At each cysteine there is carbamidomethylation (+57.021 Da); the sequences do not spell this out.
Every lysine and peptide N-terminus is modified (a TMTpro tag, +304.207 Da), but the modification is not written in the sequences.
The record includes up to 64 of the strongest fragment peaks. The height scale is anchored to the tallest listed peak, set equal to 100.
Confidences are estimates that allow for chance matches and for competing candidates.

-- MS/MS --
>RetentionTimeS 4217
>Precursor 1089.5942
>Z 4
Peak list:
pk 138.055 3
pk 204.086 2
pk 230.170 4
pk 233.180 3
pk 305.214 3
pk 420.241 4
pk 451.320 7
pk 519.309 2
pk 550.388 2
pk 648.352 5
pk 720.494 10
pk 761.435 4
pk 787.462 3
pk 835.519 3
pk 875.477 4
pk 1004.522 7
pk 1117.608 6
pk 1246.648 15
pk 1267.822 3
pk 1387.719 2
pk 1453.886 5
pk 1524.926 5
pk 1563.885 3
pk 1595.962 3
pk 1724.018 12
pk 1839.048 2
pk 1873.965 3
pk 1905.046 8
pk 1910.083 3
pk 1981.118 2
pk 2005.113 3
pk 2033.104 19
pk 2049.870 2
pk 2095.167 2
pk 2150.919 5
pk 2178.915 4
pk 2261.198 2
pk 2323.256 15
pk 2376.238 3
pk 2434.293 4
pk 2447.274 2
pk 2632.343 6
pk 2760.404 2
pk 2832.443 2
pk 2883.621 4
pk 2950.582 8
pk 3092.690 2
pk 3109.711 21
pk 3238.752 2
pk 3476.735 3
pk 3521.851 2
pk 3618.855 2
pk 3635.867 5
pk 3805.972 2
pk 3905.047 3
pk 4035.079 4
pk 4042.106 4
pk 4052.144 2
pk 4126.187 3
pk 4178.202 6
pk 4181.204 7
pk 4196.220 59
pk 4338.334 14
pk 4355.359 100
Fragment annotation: 305.214: whole tag; 420.241: b1; 451.320: y1; 519.309: b2; 550.388: y2; 648.352: b3; 720.494: y4; 761.435: b4; 787.462: internal PEKQ; 835.519: y5; 875.477: b5; 1004.522: b6; 1117.608: b7; 1246.648: b8; 1267.822: y6; 1453.886: y8; 1524.926: y9; 1595.962: y10; 1724.018: y12; 1839.048: y13; 1905.046: b11; 1910.083: y14; 1981.118: y15; 2005.113: a12; 2033.104: b12; 2095.167: y16; 2261.198: b14; 2323.256: y18; 2434.293: y19-NH3; 2632.343: b18; 2760.404: b20; 2883.621: y20; 3092.690: y22-NH3; 3109.711: y22; 3238.752: y23; 3618.855: b26-NH3; 3635.867: b26; 3805.972: b28; 3905.047: b29; 4355.359: prec
Likeliest peptide: DVELNELEPEKQPMNAADGAAAGEKN(+0.98)GLVK
Confidence: confident
Formula: C164[13C]28H316N40[15N]8O62S | Theoretical neutral mass: 4354.3473 Da | Error: +0.1 ppm | Backbone bonds with an ion: 24 of 29 | Taxon: Rattus norvegicus

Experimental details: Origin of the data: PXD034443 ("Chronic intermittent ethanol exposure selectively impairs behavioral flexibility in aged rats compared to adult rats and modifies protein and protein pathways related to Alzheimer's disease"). Species: Rattus norvegicus. Sample details: material: hippocampus; time: aged (70 weeks old at start); tmt mix: ethanol gavage and water gavage rats; fraction: 17. enzyme=trypsin. Instrument: Q Exactive HF.